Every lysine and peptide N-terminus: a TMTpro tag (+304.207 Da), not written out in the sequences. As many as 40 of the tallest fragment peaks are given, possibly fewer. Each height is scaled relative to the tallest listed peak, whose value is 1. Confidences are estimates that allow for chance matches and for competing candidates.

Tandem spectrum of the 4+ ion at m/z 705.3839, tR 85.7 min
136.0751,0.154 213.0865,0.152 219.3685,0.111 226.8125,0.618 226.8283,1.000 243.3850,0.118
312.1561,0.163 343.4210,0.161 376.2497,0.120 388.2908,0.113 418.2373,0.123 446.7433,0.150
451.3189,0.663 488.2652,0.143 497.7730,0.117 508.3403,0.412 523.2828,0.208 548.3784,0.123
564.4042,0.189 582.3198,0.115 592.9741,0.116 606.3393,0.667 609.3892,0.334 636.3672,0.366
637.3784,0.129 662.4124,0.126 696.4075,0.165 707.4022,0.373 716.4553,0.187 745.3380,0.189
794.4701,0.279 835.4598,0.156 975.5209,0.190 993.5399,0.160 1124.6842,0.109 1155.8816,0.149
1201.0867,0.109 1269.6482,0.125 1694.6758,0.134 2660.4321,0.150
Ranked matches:
1. W(+31.99)LAQGTIYPDVIESAASATGK: tentative, 40%
Neutral mass: 2817.506 Da
Assignments: 451.3189 y1; 508.3403 y2; 707.4022 b3; 636.3672 b2; 609.3892 y3; 523.2828 b1; 975.5209 b6-H2O; 312.1561 int PDV; 993.5399 b6; 835.4598 b4; 136.0751 imm(Y); 662.4124 y4-H2O

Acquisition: Digestion enzyme: trypsin. Instrument used: Orbitrap Fusion Lumos.